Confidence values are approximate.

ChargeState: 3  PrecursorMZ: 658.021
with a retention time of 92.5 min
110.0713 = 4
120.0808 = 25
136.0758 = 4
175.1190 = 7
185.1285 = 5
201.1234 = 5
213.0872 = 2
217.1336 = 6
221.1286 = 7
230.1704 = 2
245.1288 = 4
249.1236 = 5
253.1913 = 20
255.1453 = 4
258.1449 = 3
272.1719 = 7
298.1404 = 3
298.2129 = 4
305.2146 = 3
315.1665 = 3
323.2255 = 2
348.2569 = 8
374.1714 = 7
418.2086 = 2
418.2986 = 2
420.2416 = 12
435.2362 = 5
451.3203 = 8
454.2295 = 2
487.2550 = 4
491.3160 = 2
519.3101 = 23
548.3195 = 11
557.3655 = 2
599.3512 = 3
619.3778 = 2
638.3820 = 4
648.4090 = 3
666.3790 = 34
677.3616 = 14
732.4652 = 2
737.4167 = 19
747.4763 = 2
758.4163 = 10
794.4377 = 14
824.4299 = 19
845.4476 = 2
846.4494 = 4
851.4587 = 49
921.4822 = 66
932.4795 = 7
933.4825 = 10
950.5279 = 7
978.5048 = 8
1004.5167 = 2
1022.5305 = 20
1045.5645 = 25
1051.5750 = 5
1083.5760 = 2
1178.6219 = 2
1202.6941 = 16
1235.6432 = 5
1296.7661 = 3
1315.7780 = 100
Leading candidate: (tmtpro)-DVFAGGVTPFELYPR - very strong
Calculated mass: 1971.0427 Da
Share of listed intensity explained: 59%
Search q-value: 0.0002
Species: Rattus norvegicus
Neutral mass: 1971.041 Da
Order taken from the database: none
Labelled peaks: 921.4822 [y7]; 851.4587 [b6]; 666.3790 [b3]; 120.0808 [imm(F)]; 519.3101 [b2]; 1022.5305 [y8]; 737.4167 [b4]; 824.4299 [y6]; 794.4377 [b5]; 677.3616 [y5]; 420.2416 [b1]; 548.3195 [y4]; 950.5279 [b7]; 374.1714 [internal-PFE]; 272.1719 [y2]; 175.1190 [y1]; 217.1336 [internal-PF-CO]; 1051.5750 [b8]; 435.2362 [y3]; 1235.6432 [y11]; 201.1234 [internal-VT]; 638.3820 [a3]; 255.1453 [y2-NH3]; 136.0758 [imm(Y)]; 245.1288 [internal-PF]; 487.2550 [internal-PFEL]; 305.2146 [intact tag]; 258.1449 [internal-GVT]; 315.1665 [internal-GGVT]; 491.3160 [a2]; 418.2086 [y3-NH3]; 1178.6219 [y10]; 1004.5167 [y8-H2O]

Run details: The sample was taken from Rattus norvegicus. Enzymatic digestion was performed using trypsin. Spectrometer: Q Exactive HF.